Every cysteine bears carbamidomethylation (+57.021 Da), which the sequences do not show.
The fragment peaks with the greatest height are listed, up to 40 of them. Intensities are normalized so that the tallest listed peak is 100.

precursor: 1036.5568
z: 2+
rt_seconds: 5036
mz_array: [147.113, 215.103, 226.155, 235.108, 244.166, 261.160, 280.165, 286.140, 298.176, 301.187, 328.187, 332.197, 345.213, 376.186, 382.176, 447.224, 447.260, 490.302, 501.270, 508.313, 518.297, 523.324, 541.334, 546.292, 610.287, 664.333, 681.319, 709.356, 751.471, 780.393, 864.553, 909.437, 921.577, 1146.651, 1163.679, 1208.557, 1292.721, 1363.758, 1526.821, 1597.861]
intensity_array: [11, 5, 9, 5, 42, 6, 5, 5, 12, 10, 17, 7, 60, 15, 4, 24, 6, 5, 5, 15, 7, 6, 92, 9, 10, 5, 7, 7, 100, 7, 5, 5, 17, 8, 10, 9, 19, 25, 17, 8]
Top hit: VDLFAYAEQNGIPLPVTPK
Est. probability: 0.99
Chemical formula: C97H150N22O28
Calculated mass: 2071.0990 Da
Explained intensity: 92%
Bond coverage: 14 of 18
From protein: argininosuccinate synthase (PLOB_00000660, A0ABN8N4B7)
Residues: 159-177
Species: Porites lobata
Interpreted peaks: y7 (751.471); y5 (541.334); y3 (345.213); y2 (244.166); y13 (1363.758); int DLFA (447.224); y12 (1292.721); y9 (921.577); b3 (328.187); y14 (1526.821); int PLPVT (508.313); int DLF (376.186); int PVT (298.176); y1 (147.113); y11 (1163.679); b11 (1208.557); b5 (546.292); y2-H2O (226.155); y15 (1597.861); y11-NH3 (1146.651); b7 (780.393); b6 (709.356); int LFA (332.197); a5 (518.297); int LF (261.160); y5-H2O (523.324); y8 (864.553); int PVT-H2O (280.165); b2 (215.103); int AY (235.108); b8 (909.437); int FAY (382.176)

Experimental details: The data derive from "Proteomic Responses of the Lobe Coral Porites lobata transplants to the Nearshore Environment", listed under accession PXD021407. Source organism: Porites lobata. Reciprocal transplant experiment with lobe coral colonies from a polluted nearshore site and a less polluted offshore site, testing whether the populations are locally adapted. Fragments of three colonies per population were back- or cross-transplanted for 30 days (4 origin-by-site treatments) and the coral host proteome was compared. Sample details: material: coral fragment; extract: host S9 post-mitochondrial protein fraction, tryptic digest. Digestion protease: trypsin. Acquired on Q Exactive with HCD.